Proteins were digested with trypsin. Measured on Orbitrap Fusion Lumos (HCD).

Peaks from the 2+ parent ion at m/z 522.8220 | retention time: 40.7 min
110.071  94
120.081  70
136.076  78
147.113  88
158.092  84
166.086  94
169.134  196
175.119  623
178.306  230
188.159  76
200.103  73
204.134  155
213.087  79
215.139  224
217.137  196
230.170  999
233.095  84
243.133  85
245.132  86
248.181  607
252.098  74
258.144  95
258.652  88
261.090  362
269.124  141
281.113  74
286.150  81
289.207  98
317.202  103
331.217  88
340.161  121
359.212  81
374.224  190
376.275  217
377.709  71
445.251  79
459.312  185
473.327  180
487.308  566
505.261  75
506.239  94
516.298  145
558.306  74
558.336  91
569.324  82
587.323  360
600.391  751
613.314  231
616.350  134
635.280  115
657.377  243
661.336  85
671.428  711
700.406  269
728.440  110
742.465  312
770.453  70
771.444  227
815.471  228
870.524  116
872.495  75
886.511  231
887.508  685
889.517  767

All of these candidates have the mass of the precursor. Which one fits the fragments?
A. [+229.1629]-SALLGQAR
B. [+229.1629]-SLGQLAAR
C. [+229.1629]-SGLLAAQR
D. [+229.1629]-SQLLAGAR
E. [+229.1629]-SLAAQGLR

[+229.1629]-SGLLAAQR (C).

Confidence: confident
Ion assignments:
- 158.092: y1-NH3
- 175.119: y1
- 230.170: whole tag
- 286.150: y2-NH3
- 289.207: a1
- 317.202: b1
- 374.224: b2
- 445.251: y4
- 459.312: a3
- 487.308: b3
- 558.336: y5
- 600.391: b4
- 671.428: b5
- 728.440: y7
- 742.465: b6
- 870.524: b7